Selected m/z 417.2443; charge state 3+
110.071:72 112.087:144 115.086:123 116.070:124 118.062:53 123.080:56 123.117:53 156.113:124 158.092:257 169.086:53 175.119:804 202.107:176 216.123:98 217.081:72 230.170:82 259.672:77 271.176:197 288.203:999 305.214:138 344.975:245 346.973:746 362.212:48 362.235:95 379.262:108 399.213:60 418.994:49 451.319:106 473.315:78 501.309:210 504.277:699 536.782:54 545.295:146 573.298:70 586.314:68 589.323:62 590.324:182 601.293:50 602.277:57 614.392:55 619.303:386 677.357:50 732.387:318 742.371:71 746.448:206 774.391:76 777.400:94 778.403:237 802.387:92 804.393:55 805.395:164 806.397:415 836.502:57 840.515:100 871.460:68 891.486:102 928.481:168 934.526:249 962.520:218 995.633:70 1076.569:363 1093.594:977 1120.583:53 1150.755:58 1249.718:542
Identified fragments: 175.119: y1 +R; 288.203: y2 +L; 504.277: y4 +SE; 619.303: y5 +D; 732.387: y6 +L; 362.235: b1 +[+304.2071]-G; 259.672: b2++ +R; 746.448: b4 +LD; 962.520: b6 +SE; 158.092: y1-NH3; 271.176: y2-NH3; 601.293: y5-H2O; 602.277: y5-NH3; 871.460: y7-NH3; 501.309: b2-NH3; 614.392: b3-NH3; 934.526: a6; 1249.718: precursor; 112.087: immonium R-NH3; 305.214: tag ion
ID: [+304.2071]-GRLDSELR [99%]
Modified residues: a TMTpro tag on the N-terminus
Elemental formula: C46[13C]7H93N15[15N]2O17
Monoisotopic mass: 1248.7111 Da
Mass error: -0.0 ppm
Intensity explained: 48%
Neutral mass: 1248.711 Da
Order not fixed by the main ion series: S5-E6

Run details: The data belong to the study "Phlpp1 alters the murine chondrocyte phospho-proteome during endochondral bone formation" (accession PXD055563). The sample originates from Mus musculus. Recorded for this sample: material: chondrocytes; extract: phosphopeptide enriched (Fe-NTA); fraction: 08. The sample was digested using trypsin. The mass spectrometer used for acquisition was Orbitrap Fusion Lumos.